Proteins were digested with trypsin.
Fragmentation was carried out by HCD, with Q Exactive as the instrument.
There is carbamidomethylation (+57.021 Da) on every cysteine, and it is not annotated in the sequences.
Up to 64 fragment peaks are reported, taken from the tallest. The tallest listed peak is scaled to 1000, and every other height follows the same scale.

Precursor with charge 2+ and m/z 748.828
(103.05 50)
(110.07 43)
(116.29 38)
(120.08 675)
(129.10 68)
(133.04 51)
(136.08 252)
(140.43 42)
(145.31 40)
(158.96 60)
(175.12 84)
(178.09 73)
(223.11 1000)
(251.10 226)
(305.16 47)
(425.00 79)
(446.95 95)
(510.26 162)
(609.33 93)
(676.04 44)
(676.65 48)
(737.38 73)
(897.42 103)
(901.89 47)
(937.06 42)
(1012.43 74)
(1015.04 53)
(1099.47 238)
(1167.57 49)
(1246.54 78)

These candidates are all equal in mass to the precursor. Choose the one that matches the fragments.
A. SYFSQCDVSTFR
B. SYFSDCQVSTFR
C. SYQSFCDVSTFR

B
Ion types: b and y; matched: 7 for A, 9 for B and 5 for C.

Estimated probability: 99%
Labelled peaks:
immonium F 120.08
immonium C(cam) 133.04
immonium Y 136.08
y1+ 175.12
a2+ 223.11
b2+ 251.10
y2-NH3+ 305.16
y4+ 510.26
y5+ 609.33
y6+ 737.38
y7+ 897.42
y8+ 1012.43
y9+ 1099.47
y10+ 1246.54